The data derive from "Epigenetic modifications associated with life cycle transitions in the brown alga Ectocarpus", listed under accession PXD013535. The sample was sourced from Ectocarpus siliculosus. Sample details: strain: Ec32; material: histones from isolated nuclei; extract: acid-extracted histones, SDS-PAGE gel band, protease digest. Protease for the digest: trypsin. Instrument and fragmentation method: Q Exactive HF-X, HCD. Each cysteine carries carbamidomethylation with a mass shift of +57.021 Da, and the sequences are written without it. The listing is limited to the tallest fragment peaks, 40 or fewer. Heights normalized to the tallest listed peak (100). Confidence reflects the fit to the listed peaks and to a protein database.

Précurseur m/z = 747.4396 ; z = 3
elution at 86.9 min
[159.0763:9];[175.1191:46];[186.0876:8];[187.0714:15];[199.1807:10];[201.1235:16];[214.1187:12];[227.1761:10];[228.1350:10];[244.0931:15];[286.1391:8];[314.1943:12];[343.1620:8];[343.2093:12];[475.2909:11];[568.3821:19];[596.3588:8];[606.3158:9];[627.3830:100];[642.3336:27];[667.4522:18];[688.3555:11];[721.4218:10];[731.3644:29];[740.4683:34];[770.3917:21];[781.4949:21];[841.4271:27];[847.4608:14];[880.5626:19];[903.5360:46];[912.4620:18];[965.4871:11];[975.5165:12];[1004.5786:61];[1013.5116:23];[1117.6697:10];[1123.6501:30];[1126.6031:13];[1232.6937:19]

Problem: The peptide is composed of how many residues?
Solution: Number of residues: 19.

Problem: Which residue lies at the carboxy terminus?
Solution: Arginine, symbol R.

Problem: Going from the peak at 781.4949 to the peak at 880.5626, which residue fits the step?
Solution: The two peaks differ by 99.0677; this matches valine (V), residue mass 99.0684.

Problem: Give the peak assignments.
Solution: y1 at 175.1191, internal LI-CO at 199.1807, internal NV at 214.1187, internal LI at 227.1761, internal IN at 228.1350, internal QD at 244.0931, y5²⁺ at 314.1943, internal VQD at 343.1620, b5 at 568.3821, y5 at 627.3830, b6 at 667.4522, y6 at 740.4683, b7 at 781.4949, b8 at 880.5626, y7 at 903.5360, y8 at 1004.5786, y9 at 1117.6697, b10 at 1123.6501, y10 at 1232.6937

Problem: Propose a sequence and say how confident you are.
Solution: KLINVVNVQDITYLPLIER
Estimated confidence: almost certain

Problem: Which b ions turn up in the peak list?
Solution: b5, b6, b7, b8 and b10.

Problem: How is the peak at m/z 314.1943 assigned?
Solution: At m/z 314.1943: y5²⁺, corresponding to the last 5 residues (PLIER), charge 2+.

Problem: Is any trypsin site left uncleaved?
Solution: Missed cleavage count: 1; located after K1.

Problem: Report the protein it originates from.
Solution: Acetolactate synthase small subunit (ilvH, D1J7C0), residues 69 to 87.